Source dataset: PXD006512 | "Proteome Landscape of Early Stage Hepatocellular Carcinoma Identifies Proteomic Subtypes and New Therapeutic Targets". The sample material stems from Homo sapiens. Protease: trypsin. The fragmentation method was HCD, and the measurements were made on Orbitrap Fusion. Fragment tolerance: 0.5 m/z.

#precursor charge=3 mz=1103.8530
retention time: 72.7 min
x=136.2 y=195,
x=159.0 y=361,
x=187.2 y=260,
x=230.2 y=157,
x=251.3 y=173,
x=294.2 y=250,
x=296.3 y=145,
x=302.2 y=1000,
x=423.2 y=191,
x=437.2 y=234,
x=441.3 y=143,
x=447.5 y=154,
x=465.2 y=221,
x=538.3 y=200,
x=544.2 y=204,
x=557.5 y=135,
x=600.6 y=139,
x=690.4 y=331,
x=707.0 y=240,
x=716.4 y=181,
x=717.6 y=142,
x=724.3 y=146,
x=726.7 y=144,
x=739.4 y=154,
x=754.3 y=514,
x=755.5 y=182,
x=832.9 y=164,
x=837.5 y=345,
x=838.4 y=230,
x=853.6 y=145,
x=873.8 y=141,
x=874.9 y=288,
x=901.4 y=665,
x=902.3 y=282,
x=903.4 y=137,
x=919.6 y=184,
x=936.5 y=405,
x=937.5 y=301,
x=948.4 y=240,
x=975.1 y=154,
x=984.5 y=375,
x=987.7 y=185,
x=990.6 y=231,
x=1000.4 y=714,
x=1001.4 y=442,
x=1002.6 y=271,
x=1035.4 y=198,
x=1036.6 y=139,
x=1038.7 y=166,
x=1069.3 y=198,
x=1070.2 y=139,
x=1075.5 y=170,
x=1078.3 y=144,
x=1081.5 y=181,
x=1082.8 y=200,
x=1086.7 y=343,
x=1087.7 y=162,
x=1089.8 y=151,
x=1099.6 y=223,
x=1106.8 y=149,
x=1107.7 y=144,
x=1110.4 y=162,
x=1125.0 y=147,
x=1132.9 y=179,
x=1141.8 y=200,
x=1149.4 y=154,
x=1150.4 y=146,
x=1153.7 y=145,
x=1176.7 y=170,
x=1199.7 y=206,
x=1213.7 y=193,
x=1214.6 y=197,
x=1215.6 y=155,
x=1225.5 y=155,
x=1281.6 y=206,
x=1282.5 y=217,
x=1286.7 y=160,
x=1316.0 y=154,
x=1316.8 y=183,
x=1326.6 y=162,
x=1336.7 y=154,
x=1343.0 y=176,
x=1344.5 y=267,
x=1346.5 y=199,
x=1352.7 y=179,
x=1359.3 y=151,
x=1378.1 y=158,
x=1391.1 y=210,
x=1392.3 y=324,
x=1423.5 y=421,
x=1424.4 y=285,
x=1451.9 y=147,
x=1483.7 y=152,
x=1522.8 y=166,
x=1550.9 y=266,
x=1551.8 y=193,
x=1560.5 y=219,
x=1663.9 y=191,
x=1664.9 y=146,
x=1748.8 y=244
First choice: SVDYPC[Carbamidomethyl]LLRPSYVLSGSAMNVVFSEDEM[Oxidation]K, probability 99%
Share of listed intensity explained: 40% | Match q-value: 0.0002 | Protein: Carbamoyl-phosphate synthase [ammonia], mitochondrial (CPS1, P31327) | Residues: 1121-1149 | Protein's organism: Homo sapiens
Peaks accounted for: b3 = 302.2, y8 = 1000.4, y7 = 901.4, y6 = 754.3, y8 iso1 = 1001.4, y25²⁺ = 1423.5, a2 = 159.0, b9-H2O = 1086.7, y7 iso1 = 902.3, y11 = 1344.5, b13 = 1550.9, b2 = 187.2, y2 = 294.2, b8 or b17²⁺ = 948.4, y9 = 1099.6, b4 = 465.2, y4 = 538.3, imm(Y) = 136.2, b13 iso1 = 1551.8, y10 = 1213.7, b14 = 1663.9, y3 = 423.2, y6 iso1 = 755.5, y9-H2O = 1081.5, b14²⁺ = 832.9, b9-H2O iso1 = 1087.7, y11-H2O = 1326.6, b12 = 1451.9, b14 iso1 = 1664.9, b12²⁺ = 726.7